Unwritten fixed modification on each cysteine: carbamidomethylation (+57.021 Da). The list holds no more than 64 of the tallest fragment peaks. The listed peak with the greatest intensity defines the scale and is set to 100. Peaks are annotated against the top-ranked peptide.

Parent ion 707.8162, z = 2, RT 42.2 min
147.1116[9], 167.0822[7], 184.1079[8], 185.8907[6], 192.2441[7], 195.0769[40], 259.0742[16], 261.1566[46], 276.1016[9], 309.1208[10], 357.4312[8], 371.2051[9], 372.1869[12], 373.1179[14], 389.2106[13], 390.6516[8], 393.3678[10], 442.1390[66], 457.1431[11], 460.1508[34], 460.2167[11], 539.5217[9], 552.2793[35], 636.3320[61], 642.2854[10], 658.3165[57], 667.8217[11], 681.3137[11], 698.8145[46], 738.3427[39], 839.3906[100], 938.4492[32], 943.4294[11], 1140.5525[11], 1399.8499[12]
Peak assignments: 147.1116 y1; 261.1566 y2; 389.2106 y3; 552.2793 y4; 681.3137 y5; 738.3427 y6; 839.3906 y7; 938.4492 y8; 276.1016 b2; 371.2051 y3-H2O; 372.1869 y3-NH3; 259.0742 b2-NH3; 373.1179 b3-NH3; 460.1508 b4-NH3; 698.8145 prec-H2O++
Match: QM(ox)NSVTGEYQNK
ID confidence: 99%
Next best: -
Share of listed intensity explained: 53%
Bond coverage: 9 of 11
Order not fixed by the main ion series: Q1-M2, N3-S4

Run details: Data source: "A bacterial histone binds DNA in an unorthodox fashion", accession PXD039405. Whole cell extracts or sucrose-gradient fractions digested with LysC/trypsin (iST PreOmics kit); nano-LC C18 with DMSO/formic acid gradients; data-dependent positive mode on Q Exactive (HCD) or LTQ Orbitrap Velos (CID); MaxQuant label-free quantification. enzyme=trypsin. The fragments were produced by HCD.